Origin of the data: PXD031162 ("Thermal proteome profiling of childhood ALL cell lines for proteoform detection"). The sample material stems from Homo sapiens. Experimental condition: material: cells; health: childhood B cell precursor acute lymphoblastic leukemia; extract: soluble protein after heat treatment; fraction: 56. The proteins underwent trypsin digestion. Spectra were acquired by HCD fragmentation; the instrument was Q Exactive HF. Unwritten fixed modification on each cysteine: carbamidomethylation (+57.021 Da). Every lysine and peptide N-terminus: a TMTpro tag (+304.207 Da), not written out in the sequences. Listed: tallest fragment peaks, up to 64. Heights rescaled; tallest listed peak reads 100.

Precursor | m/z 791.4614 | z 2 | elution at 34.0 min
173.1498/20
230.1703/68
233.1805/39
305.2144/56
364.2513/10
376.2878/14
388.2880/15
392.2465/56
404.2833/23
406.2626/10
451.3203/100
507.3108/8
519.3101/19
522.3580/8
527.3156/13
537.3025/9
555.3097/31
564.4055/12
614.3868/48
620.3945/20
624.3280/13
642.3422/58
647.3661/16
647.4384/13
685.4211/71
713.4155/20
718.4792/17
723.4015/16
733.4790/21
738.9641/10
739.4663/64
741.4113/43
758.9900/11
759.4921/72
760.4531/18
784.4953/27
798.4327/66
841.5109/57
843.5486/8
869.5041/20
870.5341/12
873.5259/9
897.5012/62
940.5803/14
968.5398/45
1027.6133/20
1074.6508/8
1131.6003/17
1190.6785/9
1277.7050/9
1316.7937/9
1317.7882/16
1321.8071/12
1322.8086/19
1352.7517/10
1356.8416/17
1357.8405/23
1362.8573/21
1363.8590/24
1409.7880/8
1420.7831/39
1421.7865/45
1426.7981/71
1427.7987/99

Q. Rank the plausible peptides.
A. SYSVGVAYK (secure)

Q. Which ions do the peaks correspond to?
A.
mz,ion
305.2144,intact tag
364.2513,a1+
392.2465,b1+
451.3203,y1+
527.3156,a2+
537.3025,b2-H2O+
555.3097,b2+
614.3868,y2+
624.3280,b3-H2O+
642.3422,b3+
685.4211,y3+
713.4155,a4+
723.4015,b4-H2O+
741.4113,b4+
784.4953,y4+
798.4327,b5+
841.5109,y5+
869.5041,a6+
897.5012,b6+
940.5803,y6+
968.5398,b7+
1027.6133,y7+
1131.6003,b8+
1190.6785,y8+

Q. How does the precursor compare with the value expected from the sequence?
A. Referenced to the computed m/z of 791.4602, the error is +1.5 ppm.